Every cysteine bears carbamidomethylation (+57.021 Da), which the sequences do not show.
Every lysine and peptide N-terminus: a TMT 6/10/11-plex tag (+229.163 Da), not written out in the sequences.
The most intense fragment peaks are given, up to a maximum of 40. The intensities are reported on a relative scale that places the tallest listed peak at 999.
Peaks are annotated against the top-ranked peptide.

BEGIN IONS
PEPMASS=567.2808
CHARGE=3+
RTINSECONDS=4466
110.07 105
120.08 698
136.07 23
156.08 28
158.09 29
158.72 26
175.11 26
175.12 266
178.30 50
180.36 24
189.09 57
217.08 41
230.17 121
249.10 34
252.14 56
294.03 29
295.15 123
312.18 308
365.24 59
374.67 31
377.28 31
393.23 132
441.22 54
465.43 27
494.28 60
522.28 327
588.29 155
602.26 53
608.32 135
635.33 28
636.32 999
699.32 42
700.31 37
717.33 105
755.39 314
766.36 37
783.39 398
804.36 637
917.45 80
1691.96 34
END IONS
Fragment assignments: 636.32 is b3, 120.08 is imm. F, 804.36 is y6, 783.39 is b4, 522.28 is b2, 755.39 is a4, 312.18 is y2, 175.12 is y1, 588.29 is y4, 608.32 is a3, 393.23 is b1, 295.15 is y2-NH3, 230.17 is cleaved tag, 717.33 is y5, 110.07 is imm. H, 917.45 is y7, 494.28 is a2, 365.24 is a1, 189.09 is internal SE-CO, 441.22 is y3, 699.32 is y5-H2O, 217.08 is internal SE, 766.36 is b4-NH3, 700.31 is y5-NH3, 158.09 is y1-NH3, 136.07 is imm. Y
Match: YENFISEFEHR
How sure: 99%
Modified residues: only the fixed ones
Molecular formula: C75[13C]4H111N18[15N]O23
Calculated monoisotopic mass: 1698.8205 Da
Precursor error: +0.1 ppm
Share of listed intensity explained: 92%
Bond coverage: 10 of 10

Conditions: Species listed for the study: Homo sapiens and Mus musculus. Experimental condition: method: TMT isobaric labelling, high pH reversed-phase fractionation, nanoLC-MS/MS DDA; fraction: fraction 10. The enzyme used for digestion was trypsin. Peptides were fragmented with HCD.